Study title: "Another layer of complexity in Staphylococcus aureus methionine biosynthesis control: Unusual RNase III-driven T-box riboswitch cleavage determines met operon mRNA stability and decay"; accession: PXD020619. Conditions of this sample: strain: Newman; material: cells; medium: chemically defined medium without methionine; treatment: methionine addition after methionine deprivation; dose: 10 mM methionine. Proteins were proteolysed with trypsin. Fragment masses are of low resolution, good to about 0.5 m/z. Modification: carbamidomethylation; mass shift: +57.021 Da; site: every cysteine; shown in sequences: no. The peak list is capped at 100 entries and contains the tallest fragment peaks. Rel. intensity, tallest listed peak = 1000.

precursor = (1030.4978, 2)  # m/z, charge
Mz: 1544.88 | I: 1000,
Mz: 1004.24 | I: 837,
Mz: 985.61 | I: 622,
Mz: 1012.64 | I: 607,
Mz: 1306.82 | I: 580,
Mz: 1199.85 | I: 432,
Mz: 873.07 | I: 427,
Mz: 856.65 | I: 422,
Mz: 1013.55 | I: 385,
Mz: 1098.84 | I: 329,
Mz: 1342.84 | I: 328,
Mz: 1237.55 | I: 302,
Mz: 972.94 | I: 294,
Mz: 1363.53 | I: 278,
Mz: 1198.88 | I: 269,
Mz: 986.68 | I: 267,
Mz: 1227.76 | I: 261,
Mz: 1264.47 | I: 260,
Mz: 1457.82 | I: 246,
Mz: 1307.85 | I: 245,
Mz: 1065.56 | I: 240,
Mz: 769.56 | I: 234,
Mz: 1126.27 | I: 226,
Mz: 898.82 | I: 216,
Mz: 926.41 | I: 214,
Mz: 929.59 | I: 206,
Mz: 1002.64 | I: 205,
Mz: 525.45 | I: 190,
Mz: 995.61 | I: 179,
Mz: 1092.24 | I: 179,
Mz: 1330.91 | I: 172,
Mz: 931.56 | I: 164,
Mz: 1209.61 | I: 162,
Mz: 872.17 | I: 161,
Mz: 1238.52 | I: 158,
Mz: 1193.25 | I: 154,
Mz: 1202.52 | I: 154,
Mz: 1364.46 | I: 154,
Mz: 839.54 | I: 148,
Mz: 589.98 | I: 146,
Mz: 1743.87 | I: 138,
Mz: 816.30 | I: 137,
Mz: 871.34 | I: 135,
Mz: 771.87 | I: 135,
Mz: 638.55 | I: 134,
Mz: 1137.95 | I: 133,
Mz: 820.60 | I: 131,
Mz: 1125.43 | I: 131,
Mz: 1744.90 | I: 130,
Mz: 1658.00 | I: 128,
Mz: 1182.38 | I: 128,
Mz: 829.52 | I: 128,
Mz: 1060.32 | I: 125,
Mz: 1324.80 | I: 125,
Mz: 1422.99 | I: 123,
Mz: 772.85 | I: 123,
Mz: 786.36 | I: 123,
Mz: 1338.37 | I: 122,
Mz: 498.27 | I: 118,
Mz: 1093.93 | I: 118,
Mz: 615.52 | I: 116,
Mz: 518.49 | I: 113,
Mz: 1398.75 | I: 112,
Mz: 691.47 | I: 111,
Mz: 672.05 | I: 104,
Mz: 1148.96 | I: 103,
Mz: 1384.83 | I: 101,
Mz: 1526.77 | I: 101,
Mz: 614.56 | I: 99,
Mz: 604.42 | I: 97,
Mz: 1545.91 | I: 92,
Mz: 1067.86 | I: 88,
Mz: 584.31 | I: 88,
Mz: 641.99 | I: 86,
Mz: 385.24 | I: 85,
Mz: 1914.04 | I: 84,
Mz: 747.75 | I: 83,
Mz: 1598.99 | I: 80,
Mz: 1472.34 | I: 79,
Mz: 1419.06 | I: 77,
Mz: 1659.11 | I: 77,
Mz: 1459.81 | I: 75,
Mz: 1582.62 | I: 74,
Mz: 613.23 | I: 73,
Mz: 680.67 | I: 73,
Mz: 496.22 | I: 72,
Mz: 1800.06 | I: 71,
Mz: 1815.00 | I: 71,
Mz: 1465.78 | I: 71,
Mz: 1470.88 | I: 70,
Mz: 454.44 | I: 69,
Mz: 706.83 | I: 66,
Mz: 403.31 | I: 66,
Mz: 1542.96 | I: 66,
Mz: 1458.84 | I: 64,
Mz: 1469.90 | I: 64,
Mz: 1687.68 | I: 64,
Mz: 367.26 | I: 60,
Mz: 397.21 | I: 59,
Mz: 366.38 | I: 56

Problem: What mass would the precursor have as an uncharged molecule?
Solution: M = (m/z − 1.00728) × 2 = 2058.981 Da.

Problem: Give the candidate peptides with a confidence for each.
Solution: DSISISDDELESMIAHAVK (prob. 99%)

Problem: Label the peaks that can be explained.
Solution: {"1544.88": "y14", "985.61": "y9", "873.07": "y16²⁺", "856.65": "y8", "1098.84": "y10", "1342.84": "y12", "986.68": "y9 iso1", "1227.76": "y11", "1457.82": "y13", "769.56": "y7", "929.59": "y17²⁺", "525.45": "y5", "839.54": "y8-NH3", "1743.87": "b16", "638.55": "y6", "1658.00": "y15", "829.52": "y15²⁺", "1324.80": "y12-H2O", "672.05": "y12²⁺", "614.56": "y11²⁺", "1545.91": "y14 iso1", "385.24": "b4-H2O", "1914.04": "b18", "1659.11": "y15 iso1", "1815.00": "b17", "454.44": "y4", "403.31": "b4", "1458.84": "y13 iso1"}

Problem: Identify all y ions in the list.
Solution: y4, y5, y6, y7, y8, y9, y10, y11, y12, y13, y14, y15, y16 and y17.

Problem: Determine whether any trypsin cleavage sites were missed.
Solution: Zero missed sites.